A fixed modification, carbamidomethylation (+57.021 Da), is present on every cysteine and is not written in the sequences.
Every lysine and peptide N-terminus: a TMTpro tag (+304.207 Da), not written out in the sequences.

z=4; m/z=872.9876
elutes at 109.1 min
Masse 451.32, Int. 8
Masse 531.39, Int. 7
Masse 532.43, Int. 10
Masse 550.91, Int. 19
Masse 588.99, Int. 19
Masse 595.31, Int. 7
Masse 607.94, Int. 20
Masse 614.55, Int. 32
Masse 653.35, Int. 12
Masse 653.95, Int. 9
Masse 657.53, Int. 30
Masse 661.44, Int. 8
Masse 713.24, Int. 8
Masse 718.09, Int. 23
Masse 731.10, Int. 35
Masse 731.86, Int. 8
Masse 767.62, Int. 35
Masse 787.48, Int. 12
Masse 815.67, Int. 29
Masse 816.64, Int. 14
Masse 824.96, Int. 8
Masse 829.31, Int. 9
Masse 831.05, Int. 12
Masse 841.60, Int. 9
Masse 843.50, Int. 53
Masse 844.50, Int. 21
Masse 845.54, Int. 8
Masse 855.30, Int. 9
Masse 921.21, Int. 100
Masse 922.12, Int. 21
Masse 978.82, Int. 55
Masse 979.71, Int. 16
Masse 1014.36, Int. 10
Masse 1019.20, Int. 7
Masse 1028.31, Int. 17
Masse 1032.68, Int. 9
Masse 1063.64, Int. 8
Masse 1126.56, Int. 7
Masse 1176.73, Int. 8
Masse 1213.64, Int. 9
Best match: IIGFGSALLEEVDPNPAN(deam)FVGAGIIHTK
Reliability: favoured, 65%
Could also be: IIGFGSALLEEVDPN(deam)PANFVGAGIIHTK, outside chance, 10%; something unlisted, outside chance, 25%
Too few site-determining ions to place the modification firmly.
Precursor neutral mass: 3487.921 Da
Annotation (best match):
ion	m/z
y15++	921.21
y16++	978.82
y15+++	614.55
y13++	815.67
b11++	718.09
b9++	588.99
y8++	550.91
y17++	1028.31
b17++	1014.36
y20++	1213.64
y1	451.32
b9	1176.73
b8	1063.64
b2	531.39

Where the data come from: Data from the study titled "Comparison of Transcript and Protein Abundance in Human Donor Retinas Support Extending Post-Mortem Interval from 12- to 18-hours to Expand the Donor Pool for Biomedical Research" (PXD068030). The sample under study is from Homo sapiens. Experimental condition: material: retina (macular punch inferior to fovea); mixed in multiplex: post-mortem interval 12 h and 18 h, 7 donors; fraction: high pH fraction 32% acetonitrile. Peptides were generated by digestion with trypsin. Spectra were recorded on Orbitrap Eclipse using CID fragmentation. Expect fragment mass errors of up to 0.5 m/z.